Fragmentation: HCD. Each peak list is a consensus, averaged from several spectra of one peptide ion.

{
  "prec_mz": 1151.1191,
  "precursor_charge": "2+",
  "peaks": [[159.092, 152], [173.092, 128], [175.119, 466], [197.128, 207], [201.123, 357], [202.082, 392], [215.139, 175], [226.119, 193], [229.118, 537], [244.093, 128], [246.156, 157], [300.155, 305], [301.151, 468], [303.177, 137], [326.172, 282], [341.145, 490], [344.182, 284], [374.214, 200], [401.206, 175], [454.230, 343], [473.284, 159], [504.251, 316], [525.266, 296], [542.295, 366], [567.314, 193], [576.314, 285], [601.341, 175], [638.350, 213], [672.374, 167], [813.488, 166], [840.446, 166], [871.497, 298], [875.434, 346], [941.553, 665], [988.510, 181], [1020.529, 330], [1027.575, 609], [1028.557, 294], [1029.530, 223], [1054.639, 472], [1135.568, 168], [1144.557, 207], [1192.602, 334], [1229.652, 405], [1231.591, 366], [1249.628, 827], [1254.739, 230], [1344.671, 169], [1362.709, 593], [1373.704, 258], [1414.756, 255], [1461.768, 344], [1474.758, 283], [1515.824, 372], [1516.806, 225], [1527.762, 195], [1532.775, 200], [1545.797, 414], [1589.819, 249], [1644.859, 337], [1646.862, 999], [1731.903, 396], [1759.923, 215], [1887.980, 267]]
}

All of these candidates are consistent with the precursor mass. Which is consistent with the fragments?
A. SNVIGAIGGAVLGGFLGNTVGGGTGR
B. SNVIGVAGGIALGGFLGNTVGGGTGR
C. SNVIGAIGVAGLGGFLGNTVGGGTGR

A
The b and y ion matches total 18 for A, 12 for B and 15 for C.

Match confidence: 99%
Fragment matches: y1+ = 175.119 | int. TV = 201.123 | b2+ = 202.082 | b3+ = 301.151 | b5-NH3+ = 454.230 | y6+ = 504.251 | b6-NH3+ = 525.266 | b6+ = 542.295 | b7-NH3+ = 638.350 | b10+ = 840.446 | y10+ = 875.434 | y11+ = 988.510 | y12+ = 1135.568 | y13+ = 1192.602 | y14-H2O+ = 1231.591 | y14+ = 1249.628 | y15-H2O+ = 1344.671 | y15+ = 1362.709 | y16+ = 1461.768 | y17-NH3+ = 1515.824 | y17-NH3+ isotope = 1516.806 | y17+ = 1532.775 | y18+ = 1589.819 | y19+ = 1646.862 | y20+ = 1759.923 | y22+ = 1887.980